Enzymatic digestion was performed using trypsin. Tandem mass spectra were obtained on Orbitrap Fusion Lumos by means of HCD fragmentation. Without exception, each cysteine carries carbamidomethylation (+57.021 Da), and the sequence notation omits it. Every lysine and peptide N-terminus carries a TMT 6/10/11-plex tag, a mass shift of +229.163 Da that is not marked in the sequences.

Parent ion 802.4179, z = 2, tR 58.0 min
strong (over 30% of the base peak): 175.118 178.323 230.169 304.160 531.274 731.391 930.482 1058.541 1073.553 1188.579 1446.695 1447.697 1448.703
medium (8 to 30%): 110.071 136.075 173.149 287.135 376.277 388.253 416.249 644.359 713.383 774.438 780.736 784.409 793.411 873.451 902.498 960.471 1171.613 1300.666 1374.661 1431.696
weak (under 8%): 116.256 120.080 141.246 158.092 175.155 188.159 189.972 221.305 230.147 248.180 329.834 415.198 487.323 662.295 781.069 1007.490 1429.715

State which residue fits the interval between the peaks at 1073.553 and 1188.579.
The gap comes to 115.026. The residue that fits is aspartate (D), residue mass 115.027.

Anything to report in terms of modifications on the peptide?
No modification to report.

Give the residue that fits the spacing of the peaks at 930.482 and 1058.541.
The residue mass of glutamine (Q) is 128.059, which matches the gap of 128.059.

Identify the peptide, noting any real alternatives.
WDLSAQQIEER
Confidence: 99%

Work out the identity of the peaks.
158.09: y(1)-NH3
175.12: y(1)
230.17: cleaved tag
287.14: y(2)-NH3
304.16: y(2)
388.25: a(1)
416.25: b(1)
531.27: b(2)
644.36: b(3)
713.38: b(4)-H2O
731.39: b(4)
784.41: b(5)-H2O
793.41: parent-H2O 2+
930.48: b(6)
960.47: y(8)
1058.54: b(7)
1073.55: y(9)
1188.58: y(10)
1300.67: b(9)
1429.72: b(10)